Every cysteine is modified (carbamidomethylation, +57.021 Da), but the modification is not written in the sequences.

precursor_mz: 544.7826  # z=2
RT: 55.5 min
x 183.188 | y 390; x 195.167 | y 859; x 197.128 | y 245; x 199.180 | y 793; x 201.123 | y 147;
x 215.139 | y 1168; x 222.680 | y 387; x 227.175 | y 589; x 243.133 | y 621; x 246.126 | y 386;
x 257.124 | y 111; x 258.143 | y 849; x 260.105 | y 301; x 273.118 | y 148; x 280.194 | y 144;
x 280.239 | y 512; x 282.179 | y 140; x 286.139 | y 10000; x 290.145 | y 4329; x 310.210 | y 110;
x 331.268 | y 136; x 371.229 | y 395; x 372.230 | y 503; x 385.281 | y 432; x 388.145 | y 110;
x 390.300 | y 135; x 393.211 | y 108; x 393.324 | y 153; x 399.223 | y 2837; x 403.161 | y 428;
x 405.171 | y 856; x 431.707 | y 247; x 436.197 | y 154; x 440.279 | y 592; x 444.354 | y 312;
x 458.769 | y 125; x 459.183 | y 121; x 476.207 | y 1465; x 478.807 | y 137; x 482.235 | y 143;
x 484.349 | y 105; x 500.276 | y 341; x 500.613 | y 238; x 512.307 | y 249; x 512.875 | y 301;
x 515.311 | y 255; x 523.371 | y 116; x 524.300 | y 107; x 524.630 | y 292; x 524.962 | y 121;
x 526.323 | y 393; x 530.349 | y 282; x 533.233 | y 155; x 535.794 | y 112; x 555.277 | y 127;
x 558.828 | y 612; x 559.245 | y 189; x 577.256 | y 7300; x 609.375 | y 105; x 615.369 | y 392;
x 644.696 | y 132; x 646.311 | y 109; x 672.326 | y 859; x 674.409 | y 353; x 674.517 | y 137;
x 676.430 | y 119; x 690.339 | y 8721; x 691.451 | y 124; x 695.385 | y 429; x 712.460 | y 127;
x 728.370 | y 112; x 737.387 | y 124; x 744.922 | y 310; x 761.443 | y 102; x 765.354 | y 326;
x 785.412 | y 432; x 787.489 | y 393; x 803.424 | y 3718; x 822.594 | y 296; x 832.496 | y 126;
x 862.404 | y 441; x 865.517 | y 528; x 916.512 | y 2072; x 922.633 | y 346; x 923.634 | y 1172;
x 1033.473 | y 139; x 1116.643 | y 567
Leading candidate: [+43.0058]-Q[+0.9840]LLLTADDR
Confidence in the match: very strong
Other candidates: n/a
Mods: carbamylation on the N-terminus and deamidation on Q1
Precursor mass error: -0.3 ppm
Share of listed intensity explained: 72%
Protein's organism: Homo sapiens
Measured neutral mass: 1087.551 Da
Stretches of unproven order: D8-R9
Marked peaks: {"286.139": "b2", "690.339": "y6", "577.256": "y5", "290.145": "y2", "803.424": "y7", "399.223": "b3", "916.512": "y8", "476.207": "y4", "215.139": "internal-LT", "672.326": "y6-H2O", "405.171": "y3", "258.143": "a2", "199.180": "internal-LL-CO", "227.175": "internal-LL", "785.412": "y7-H2O", "371.229": "a3", "512.307": "b4", "197.128": "internal-LT-H2O", "559.245": "y5-H2O", "273.118": "y2-NH3", "459.183": "y4-NH3", "388.145": "y3-NH3", "393.211": "y7-H2O²⁺"}

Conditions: The material is from Homo sapiens. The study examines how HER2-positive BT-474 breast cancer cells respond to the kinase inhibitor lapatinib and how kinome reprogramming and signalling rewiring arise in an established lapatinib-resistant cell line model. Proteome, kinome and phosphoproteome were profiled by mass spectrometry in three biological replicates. Recorded for this sample: strain: BT-474; material: cultured breast cancer cells; extract: full proteome, hydrophilic strong anion exchange fractionation; fraction: 15. Proteins were proteolysed with trypsin. Fragmented by HCD.